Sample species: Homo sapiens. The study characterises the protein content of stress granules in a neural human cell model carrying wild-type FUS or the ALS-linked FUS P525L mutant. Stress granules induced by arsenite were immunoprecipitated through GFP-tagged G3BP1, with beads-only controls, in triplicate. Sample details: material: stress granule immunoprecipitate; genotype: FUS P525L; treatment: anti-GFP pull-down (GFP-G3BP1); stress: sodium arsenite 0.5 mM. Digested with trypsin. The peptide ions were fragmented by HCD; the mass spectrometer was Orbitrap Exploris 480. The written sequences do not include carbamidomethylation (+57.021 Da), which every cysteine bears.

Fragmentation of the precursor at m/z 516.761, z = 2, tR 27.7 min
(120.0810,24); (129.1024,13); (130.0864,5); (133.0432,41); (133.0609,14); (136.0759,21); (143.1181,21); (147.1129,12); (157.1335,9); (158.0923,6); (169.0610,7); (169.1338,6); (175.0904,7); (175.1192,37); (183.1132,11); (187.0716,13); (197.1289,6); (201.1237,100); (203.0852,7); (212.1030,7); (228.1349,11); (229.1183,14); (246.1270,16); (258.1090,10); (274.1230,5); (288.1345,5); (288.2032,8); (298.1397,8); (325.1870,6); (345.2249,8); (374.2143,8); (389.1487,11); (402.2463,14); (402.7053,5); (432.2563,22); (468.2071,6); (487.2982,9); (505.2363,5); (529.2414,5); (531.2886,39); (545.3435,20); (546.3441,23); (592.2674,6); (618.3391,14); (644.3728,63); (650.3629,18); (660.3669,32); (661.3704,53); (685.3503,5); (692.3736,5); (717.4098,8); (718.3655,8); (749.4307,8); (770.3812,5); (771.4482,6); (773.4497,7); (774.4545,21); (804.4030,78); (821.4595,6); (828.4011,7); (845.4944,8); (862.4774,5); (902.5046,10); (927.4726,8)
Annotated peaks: 133.0432: Imm-C(cam), 158.0923: y1-NH3, 175.1192: y1, 201.1237: a2, 229.1183: b2, 288.2032: y2, 389.1487: b3, 402.2463: y3, 402.7053: y6²⁺, 531.2886: y4, 644.3728: y5, 804.4030: y6
Sequence: DLCLENLR - 0.99
Share of listed intensity explained: 41% | Backbone bonds with an ion: 6 of 7 | Precursor neutral mass: 1031.507 Da | Residues whose order the peaks leave open: D1-L2